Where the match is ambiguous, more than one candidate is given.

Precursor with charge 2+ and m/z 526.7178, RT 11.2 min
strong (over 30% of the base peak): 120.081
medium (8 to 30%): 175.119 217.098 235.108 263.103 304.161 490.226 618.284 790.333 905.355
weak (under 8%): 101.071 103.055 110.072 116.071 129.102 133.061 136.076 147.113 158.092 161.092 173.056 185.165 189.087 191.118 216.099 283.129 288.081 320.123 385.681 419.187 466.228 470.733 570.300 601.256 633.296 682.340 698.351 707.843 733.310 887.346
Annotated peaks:
175.119,y1
304.161,y2
419.187,y3
490.226,y4
618.284,y5
733.310,y6
790.333,y7
905.355,y8
263.103,b2
320.123,b3
158.092,y1-NH3
601.256,y5-NH3
887.346,y8-H2O
235.108,a2
173.056,internal DG
288.081,internal DGD
101.071,imm. Q
120.081,imm. F
Possible identities:
1. FDGDQADER	secure
Share of listed intensity explained: 77%
Bond coverage: 8 of 8
Measured neutral mass: 1051.421 Da
Order not fixed by the main ion series: none

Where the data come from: Digested with trypsin. Peptides were fragmented with HCD and the spectra were recorded on Q Exactive HF.